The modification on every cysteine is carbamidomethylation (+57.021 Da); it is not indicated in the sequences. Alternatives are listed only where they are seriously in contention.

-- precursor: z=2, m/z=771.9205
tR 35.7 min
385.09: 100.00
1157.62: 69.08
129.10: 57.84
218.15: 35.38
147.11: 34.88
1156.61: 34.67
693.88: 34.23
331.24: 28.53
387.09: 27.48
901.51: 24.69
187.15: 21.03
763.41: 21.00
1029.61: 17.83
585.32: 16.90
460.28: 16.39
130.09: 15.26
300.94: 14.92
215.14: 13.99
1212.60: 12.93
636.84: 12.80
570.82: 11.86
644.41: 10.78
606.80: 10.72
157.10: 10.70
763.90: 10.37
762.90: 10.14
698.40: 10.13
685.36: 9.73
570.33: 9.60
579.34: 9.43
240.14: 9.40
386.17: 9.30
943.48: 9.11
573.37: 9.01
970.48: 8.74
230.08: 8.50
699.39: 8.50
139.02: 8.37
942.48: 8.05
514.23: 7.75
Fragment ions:
- y1 +K, 147.11
- y2 +A, 218.15
- y3 +L, 331.24
- y4 +E, 460.28
- y5 +L, 573.37
- y6 +A, 644.41
- y8 +EQ, 901.51
- y9 +K, 1029.61
- y10^2 +Q, 579.34
- y12^2 +ND, 693.88
- b2 +GV, 157.10
- b4 +ND, 386.17
- b5 +Q, 514.23
- b9, 970.48
- b11 +LE, 1212.60
- b11^2, 606.80
- y1-NH3, 130.09
- y10-H2O^2, 570.33
- y10-NH3^2, 570.82
- y12-NH3^2, 685.36
- a2, 129.10
- a9, 942.48
- parent-NH3^2, 763.41
- int. ND, 230.08
- a9 M+1, 943.48
Candidate: GVNDQKEQALELAK (99%)
Precursor error: +13.9 ppm | Share of listed intensity explained: 54% | Cleavages seen: 10 of 13 | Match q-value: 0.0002 | Protein match: Probable dual-specificity RNA methyltransferase RlmN (rlmN, A0AAW9K3E4) | Protein's organism: Carnobacterium maltaromaticum | Residues whose order the peaks leave open: G1-V2, N3-D4, E7-Q8

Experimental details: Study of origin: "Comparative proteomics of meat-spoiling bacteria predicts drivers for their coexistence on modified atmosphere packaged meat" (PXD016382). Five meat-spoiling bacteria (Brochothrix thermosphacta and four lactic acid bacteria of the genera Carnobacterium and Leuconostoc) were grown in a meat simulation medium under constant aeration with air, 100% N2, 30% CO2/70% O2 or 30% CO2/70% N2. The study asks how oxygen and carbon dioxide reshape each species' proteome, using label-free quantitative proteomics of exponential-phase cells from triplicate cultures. Conditions of this sample: material: bacterial cells; medium: meat simulation medium; time: exponential growth phase. For digestion, trypsin was used. Fragmentation: HCD; instrument: Q Exactive HF-X.